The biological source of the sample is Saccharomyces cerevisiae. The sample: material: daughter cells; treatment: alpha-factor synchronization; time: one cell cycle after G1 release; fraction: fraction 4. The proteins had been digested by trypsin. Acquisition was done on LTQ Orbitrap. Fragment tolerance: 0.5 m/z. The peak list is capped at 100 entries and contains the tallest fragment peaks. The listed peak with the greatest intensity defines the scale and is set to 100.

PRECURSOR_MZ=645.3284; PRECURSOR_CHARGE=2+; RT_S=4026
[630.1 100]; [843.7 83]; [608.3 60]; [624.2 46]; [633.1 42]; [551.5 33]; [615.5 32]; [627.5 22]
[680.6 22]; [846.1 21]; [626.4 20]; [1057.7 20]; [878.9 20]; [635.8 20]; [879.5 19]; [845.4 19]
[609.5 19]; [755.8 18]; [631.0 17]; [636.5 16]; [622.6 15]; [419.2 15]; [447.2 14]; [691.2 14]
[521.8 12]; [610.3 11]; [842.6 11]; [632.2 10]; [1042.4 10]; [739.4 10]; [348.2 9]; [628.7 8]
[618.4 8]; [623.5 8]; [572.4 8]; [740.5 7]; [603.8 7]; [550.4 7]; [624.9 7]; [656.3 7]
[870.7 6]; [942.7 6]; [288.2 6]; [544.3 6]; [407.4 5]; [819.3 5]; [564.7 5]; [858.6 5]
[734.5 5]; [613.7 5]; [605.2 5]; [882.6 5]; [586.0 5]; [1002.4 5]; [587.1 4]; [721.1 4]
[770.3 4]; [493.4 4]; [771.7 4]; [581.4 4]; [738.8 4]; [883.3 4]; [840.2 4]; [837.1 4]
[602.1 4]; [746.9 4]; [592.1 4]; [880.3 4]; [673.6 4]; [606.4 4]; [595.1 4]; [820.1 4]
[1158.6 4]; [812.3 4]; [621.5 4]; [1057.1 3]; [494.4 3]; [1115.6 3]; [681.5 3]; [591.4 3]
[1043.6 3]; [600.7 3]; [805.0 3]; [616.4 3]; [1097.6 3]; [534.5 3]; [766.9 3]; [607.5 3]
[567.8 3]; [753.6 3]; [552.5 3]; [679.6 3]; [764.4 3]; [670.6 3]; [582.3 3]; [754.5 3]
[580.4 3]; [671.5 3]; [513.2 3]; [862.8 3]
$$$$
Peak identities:
- 407.4: y3
- 494.4: y4
- 551.5: y5
- 680.6: y6
- 843.7: y7
- 942.7: y8
- 1057.7: y9
- 1158.6: y10
- 348.2: b3
- 447.2: b4
- 739.4: b6
- 636.5: prec-H2O²⁺
- 552.5: y5 M+1
- 681.5: y6 M+1
First choice: MTDVYEGSLIR[Label:13C(6)], 0.99
Mods: a heavy SILAC label on R11 | Molecular formula: C49[13C]6H90N14O19S | Calculated monoisotopic mass: 1288.6429 Da | Precursor error: -0.5 ppm | Share of listed intensity explained: 21% | Backbone bonds with an ion: 8 of 10 | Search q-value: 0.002 | From protein: ATP-dependent RNA helicase DOB1 (MTR4, P47047) | Position in protein: 1016-1026 | Taxon: Saccharomyces cerevisiae | Order not shown by the fragments: L9-R11